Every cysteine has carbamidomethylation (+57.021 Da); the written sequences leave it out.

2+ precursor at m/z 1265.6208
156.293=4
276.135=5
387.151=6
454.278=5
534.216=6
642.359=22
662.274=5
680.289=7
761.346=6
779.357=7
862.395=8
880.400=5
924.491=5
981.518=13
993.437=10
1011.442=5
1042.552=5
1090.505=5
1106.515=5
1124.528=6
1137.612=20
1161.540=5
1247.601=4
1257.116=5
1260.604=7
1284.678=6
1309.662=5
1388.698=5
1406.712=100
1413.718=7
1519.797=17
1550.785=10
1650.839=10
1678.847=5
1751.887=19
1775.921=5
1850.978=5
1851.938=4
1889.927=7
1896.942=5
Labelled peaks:
  454.278 y(4)
  924.491 y(8)
  981.518 y(9) +G
  1137.612 y(11) +GV
  1309.662 y(13) +GD
  1406.712 y(14) +P
  1519.797 y(15) +L
  1650.839 y(16) +M
  1751.887 y(17) +T
  680.289 b(6)
  779.357 b(7) +V
  880.400 b(8) +T
  1011.442 b(9) +M
  1124.528 b(10) +L
  1388.698 y(14)-H2O
  387.151 b(4)-H2O
  534.216 b(5)-H2O
  662.274 b(6)-H2O
  761.346 b(7)-H2O
  862.395 b(8)-H2O
  993.437 b(9)-H2O
  1106.515 b(10)-H2O
  1260.604 b(12)-H2O
  1257.116 prec-NH3++
  276.135 int(FQ)
Candidates: {"SESTFQVTMLPGDGVGPELMHAVK": "90%"}
Modifications: none
Monoisotopic mass: 2529.2243 Da
Precursor error: +1.1 ppm
Bond coverage: 10 of 23
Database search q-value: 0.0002
Neutral mass: 2529.227 Da
Stretches of unproven order: S1-Q6, G12-D13, G14-V15, P17-M20, H21-K24

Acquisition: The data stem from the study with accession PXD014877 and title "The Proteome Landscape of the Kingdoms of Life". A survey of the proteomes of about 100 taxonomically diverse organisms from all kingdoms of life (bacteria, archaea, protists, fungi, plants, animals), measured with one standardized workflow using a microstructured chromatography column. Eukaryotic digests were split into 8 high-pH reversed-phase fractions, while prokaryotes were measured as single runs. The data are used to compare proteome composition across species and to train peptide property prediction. Sample conditions: organism: Gallus gallus; fraction: high-pH fraction 7. Digestion: trypsin. Mass spectrometer: Q Exactive. Fragmentation method: HCD.